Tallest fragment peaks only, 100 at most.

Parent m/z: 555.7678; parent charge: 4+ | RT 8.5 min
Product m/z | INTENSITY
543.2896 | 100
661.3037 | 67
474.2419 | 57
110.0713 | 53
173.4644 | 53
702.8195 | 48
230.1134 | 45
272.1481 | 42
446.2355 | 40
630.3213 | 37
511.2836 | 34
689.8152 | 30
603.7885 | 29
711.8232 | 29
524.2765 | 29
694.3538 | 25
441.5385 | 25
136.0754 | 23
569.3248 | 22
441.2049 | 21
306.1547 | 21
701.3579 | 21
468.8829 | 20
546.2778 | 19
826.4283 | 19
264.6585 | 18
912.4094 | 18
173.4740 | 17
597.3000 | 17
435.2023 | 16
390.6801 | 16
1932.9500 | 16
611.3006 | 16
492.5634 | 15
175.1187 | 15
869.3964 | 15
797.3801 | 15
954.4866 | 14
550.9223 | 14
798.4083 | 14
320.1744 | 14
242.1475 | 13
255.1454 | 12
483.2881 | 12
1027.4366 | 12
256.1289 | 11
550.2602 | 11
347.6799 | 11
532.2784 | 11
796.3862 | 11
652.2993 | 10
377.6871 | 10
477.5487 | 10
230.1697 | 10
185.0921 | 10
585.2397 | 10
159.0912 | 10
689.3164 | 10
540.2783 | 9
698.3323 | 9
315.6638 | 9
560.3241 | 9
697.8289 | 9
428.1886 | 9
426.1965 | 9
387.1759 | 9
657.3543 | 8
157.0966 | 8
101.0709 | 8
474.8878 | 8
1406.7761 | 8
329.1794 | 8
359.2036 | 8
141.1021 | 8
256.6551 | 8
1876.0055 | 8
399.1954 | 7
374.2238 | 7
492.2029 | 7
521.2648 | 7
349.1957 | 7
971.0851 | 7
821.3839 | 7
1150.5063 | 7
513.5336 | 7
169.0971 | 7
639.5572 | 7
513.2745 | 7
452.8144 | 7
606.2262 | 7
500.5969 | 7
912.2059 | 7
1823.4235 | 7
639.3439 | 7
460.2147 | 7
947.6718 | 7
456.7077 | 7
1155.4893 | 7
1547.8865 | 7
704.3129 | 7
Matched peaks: y_1 +R at 175.12, y_3 +SP at 359.20, y_4 +S at 446.24, y_5 +P at 543.29, y_5^2+ at 272.15, y_6 +S at 630.32, y_6^2+ at 315.66, y_7 +A at 701.36, y_8 +P at 798.41, b_3 +[TMT6plex]-QTT at 560.32, b_4^2+ +H at 349.20, b_5 +E at 826.43, b_6 +Q at 954.49, b_7^2+ +H at 546.28, b_8^2+ +D at 603.79, b_9^2+ +D at 661.30, b_9^3+ at 441.20, b_10^2+ +T at 711.82, b_10^3+ at 474.89, y_2-17 at 255.15, b_9-18^2+ at 652.30, b_10-18^2+ at 702.82, int(PAS) at 256.13, imm. Q at 101.07, imm. H at 110.07, tag ion at 230.17, b_9^3+ isotope at 441.54
Proposed peptide: [TMT6plex]-QTTHEQHDDTPASPSSPR
Confidence: 99%
PTMs: a TMT 6/10/11-plex tag on the N-terminus | Bond coverage: 14 of 17 | Taxon: Chaetomium thermophilum | Residues whose order the peaks leave open: Q1-T3, S16-P17

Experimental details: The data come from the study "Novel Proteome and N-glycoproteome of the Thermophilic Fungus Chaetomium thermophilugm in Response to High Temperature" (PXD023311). The biological material was derived from Thermochaetoides thermophila. Digestion enzyme: trypsin. The instrument was Q Exactive Plus, and the fragmentation method was HCD.